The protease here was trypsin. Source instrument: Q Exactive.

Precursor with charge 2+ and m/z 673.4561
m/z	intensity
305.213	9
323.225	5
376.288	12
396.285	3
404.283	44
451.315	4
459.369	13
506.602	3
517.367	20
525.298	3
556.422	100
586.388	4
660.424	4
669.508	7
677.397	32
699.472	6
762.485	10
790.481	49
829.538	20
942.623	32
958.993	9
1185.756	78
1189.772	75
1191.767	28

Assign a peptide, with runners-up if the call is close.
[TMTpro]-VIPLAPK[TMTpro] (0.90)

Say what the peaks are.
tag ion 305.213
a1 376.288
b1 404.283
y1 451.315
b2 517.367
y5 829.538
y6 942.623